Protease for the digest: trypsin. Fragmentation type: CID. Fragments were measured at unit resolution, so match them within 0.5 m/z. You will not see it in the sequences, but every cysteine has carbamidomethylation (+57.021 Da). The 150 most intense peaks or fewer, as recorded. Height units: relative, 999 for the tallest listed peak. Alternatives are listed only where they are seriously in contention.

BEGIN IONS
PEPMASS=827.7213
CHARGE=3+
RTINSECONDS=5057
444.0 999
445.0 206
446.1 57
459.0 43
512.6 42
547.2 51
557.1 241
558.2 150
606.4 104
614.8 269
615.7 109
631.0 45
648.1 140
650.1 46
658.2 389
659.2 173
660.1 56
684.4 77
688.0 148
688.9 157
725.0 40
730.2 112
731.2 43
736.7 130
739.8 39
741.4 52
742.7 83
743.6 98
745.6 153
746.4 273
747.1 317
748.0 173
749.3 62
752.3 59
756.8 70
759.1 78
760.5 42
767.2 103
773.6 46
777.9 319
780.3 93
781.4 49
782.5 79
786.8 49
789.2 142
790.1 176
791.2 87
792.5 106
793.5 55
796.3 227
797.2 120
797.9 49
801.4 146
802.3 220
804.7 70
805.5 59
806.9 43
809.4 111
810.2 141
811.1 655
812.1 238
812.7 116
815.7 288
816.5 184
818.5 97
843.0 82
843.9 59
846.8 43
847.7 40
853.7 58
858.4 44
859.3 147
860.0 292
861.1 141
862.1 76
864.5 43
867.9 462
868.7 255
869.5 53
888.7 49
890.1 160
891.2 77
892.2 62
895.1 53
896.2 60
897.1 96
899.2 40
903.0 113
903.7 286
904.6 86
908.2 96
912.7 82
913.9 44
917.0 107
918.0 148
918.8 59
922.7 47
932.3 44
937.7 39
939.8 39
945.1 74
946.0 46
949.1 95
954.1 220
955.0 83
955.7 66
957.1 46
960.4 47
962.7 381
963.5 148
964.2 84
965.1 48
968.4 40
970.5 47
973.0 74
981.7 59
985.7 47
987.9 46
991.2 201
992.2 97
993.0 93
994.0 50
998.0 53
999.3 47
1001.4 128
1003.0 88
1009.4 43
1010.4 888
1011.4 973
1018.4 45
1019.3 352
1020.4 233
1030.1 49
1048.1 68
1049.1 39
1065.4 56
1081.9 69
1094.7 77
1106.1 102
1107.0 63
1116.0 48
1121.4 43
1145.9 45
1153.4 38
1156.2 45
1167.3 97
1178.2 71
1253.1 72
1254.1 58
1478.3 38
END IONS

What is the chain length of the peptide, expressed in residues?
The peptide has 22 residues.

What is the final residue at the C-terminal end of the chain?
R, that is, arginine.

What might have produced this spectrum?
GNEM[Oxidation]AEVLMDFPQLTMTLPDGR - 99%

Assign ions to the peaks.
444.0 [y4] | 557.1 [y5] | 658.2 [y6] | 789.2 [y7] | 890.1 [y8] | 614.8 [y11^2+] | 745.6 [y13^2+] | 811.1 [y14^2+] | 867.9 [y15^2+] | 981.7 [y17^2+] | 648.1 [b6] | 747.1 [b7] | 991.2 [b9] | 796.3 [b14^2+] | 912.7 [b16^2+] | 962.7 [b17^2+] | 1019.3 [b18^2+] | 1010.4 [b18-18^2+] | 445.0 [y4 M+1] | 659.2 [y6 M+1] | 748.0 [b7 M+1] | 891.2 [y8 M+1] | 992.2 [b9 M+1]

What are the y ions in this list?
y4, y5, y6, y7, y8, y11, y13, y14, y15 and y17.